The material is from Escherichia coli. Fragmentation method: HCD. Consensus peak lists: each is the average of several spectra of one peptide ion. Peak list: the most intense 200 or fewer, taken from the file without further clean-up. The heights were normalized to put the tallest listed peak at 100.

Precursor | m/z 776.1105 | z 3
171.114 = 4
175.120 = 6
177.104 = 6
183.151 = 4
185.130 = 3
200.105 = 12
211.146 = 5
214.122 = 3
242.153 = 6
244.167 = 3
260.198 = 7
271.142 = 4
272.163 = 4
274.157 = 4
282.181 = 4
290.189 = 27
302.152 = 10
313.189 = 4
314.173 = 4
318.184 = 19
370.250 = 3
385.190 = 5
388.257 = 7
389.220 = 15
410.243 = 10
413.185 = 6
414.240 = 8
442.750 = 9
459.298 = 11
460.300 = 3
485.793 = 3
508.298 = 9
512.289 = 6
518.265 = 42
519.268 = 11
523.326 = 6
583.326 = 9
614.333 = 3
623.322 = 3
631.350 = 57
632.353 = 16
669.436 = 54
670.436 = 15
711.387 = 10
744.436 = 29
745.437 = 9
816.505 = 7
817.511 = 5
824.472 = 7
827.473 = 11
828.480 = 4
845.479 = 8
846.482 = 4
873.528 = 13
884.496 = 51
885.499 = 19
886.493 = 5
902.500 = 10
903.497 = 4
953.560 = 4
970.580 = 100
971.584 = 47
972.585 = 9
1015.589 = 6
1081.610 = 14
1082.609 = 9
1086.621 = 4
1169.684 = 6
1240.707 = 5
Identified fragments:
  970.580 y(9)
  631.350 b(5)
  669.436 y(6)
  884.496 b(8)-H2O
  971.584 y(9) isotope
  518.265 b(4)
  744.436 b(6)
  290.189 a(2)
  318.184 b(2)
  885.499 b(8)-H2O isotope
  632.353 b(5) isotope
  389.220 b(3)
  670.436 y(6) isotope
  1081.610 y(10)-NH3
  873.528 y(8)
  200.105 int. AQ
  827.473 b(7)-H2O
  519.268 b(4) isotope
  459.298 y(4)
  902.500 b(8)
  302.152 int. PGF
  410.243 int. PLAQ
  972.585 y(9) 2nd isotope
  745.437 b(6) isotope
  583.326 int. PGFPLA
  1082.609 y(10)-NH3 isotope
  845.479 b(7)
  816.505 y(7)
  388.257 y(3)
  260.198 y(2)
  512.289 int. PGFPL
  1169.684 y(11)
  523.326 int. PLAQL
  1015.589 b(9)
  242.153 int. QL
  886.493 b(8)-H2O 2nd isotope
  1240.707 y(12)
  211.146 int. PL
  817.511 y(7) isotope
  271.142 int. AAQ
  282.181 int. PLA
  313.189 int. LAQ
  903.497 b(8) isotope
  314.173 int. AEL
  828.480 b(7)-H2O isotope
  171.114 b(1)
  183.151 int. PL-CO
  272.163 int. LTG
  846.482 b(7) isotope
  953.560 y(9)-NH3
  1086.621 b(10)
  185.130 int. LA
  214.122 int. AAA
  485.793 y(9)^2+
  460.300 y(4) isotope
  370.250 y(3)-H2O
Sequence: [Carbamidomethyl]-IFAELLTGLAAAQPGFPLAQLK (0.99)
Chemical formula: C110H176N26O29
Explained intensity: 91%
Backbone bonds with an ion: 18 of 21
Protein match: Bifunctional aspartokinase/homoserine dehydrogenase 1 (thrA, P00561)
Location: 70-91
Protein's organism: Escherichia coli